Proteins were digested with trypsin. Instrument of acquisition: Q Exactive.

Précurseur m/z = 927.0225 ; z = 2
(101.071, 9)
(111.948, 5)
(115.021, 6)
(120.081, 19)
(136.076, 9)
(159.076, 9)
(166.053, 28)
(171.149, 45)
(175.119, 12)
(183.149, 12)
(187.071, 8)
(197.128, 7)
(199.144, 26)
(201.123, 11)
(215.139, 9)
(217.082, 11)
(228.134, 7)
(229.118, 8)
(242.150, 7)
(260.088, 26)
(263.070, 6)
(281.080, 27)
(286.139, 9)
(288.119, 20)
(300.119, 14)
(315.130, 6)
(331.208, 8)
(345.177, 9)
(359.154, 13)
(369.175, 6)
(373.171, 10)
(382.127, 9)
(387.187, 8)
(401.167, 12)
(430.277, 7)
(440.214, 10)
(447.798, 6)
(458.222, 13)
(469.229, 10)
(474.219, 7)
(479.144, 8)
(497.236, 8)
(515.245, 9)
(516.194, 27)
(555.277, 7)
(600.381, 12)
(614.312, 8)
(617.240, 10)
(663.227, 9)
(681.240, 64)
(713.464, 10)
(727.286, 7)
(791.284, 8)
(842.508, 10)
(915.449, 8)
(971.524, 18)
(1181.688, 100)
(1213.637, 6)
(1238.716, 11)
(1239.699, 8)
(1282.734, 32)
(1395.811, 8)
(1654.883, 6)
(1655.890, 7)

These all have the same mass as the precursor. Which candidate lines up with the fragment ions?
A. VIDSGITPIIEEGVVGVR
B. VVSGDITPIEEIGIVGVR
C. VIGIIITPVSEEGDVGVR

Candidate B.

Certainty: 99%
Explained peaks:
a(2) 171.149
y(1) 175.119
b(2) 199.144
int. SGD 260.088
int. GDI 286.139
y(3) 331.208
int. VSGD 359.154
int. SGDI 373.171
int. GDIT 387.187
y(4) 430.277
b(5)-H2O 440.214
b(5) 458.222
int. PIEE 469.229
y(6) 600.381
y(7) 713.464
y(8) 842.508
y(11) 1181.688
y(12) 1282.734
y(13) 1395.811
y(16) 1654.883
y(16) isotope 1655.890